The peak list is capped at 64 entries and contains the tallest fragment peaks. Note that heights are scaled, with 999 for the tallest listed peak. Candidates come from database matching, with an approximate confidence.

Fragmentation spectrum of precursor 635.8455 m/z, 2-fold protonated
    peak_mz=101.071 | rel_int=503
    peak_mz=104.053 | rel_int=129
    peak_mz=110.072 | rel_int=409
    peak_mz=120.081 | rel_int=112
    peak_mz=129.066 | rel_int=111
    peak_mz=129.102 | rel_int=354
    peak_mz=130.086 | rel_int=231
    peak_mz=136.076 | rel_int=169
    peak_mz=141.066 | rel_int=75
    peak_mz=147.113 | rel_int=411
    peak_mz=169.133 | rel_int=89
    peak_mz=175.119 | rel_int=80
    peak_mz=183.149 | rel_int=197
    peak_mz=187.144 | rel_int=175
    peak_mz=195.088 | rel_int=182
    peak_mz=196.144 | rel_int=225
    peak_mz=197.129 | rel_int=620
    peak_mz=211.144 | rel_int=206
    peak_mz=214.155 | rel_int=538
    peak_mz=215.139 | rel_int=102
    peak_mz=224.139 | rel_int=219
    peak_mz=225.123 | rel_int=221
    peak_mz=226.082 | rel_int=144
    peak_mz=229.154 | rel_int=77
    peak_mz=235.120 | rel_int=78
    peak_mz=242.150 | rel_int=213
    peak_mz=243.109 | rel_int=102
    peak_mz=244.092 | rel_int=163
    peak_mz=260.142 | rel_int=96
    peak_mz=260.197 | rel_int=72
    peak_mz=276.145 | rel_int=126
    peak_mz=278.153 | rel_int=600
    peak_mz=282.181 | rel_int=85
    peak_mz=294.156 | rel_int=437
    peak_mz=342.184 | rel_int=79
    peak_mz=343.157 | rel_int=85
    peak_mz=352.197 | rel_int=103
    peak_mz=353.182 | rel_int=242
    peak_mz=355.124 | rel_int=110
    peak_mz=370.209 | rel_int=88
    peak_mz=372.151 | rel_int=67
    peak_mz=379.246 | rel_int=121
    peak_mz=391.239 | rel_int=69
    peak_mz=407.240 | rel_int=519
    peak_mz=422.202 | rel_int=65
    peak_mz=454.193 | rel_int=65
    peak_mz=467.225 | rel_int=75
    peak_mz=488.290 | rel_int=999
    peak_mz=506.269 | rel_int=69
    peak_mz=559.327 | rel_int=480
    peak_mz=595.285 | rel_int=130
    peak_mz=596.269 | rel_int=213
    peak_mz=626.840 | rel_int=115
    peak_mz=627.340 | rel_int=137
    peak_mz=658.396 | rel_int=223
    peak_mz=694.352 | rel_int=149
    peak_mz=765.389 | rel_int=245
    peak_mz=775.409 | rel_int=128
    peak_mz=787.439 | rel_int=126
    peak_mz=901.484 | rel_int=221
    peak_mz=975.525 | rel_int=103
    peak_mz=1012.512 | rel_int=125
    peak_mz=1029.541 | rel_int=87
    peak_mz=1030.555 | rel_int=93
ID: QLQNEVAPIMK, 0.99
Theoretical neutral mass: 1269.6751 Da
Precursor error: +1.1 ppm
Share of listed intensity explained: 66%
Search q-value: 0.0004
Measured neutral mass: 1269.676 Da
Order taken from the database: Q1-L2
Ion assignments: [(101.071, "a1"), (104.053, "Imm-M"), (129.102, "y1-H2O"), (130.086, "y1-NH3"), (147.113, "y1"), (183.149, "internal-PI-CO"), (211.144, "internal-PI"), (214.155, "a2"), (224.139, "b2-H2O"), (225.123, "b2-NH3"), (226.082, "internal-NE-H2O"), (242.150, "b2"), (243.109, "internal-QN"), (244.092, "internal-NE"), (260.142, "y2-H2O"), (278.153, "y2"), (282.181, "internal-API"), (342.184, "internal-PIM"), (352.197, "b3-H2O"), (353.182, "b3-NH3"), (370.209, "b3"), (372.151, "internal-QNE"), (391.239, "y3"), (467.225, "b4-NH3"), (488.290, "y4"), (506.269, "y9-H2O^2"), (559.327, "y5"), (595.285, "b5-H2O"), (596.269, "b5-NH3"), (626.840, "prec-H2O^2"), (627.340, "prec-H2O^2 isotope"), (658.396, "y6"), (694.352, "b6-H2O"), (765.389, "b7-H2O"), (787.439, "y7"), (901.484, "y8"), (975.525, "b9-H2O"), (1012.512, "y9-NH3"), (1029.541, "y9")]

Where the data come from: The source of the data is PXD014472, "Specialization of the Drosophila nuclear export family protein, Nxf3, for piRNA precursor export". Organism of origin: Drosophila melanogaster. The study asks how piRNA precursors from dual-strand clusters in Drosophila ovaries are exported from the nucleus, and identifies Bootlegger and Nxf3 as required factors. Nxf3 was immunoprecipitated from wild-type ovaries and its co-purifying proteins were identified by mass spectrometry. The sample: strain: w1118; material: ovary; genotype: wild type (control); time: 3-5 days old; treatment: Nxf3 immunoprecipitation; extract: anti-Nxf3 immunoprecipitate, on-bead trypsin digest. The enzyme used for digestion was trypsin. The peptide ions were fragmented by HCD; the mass spectrometer was Q Exactive HF.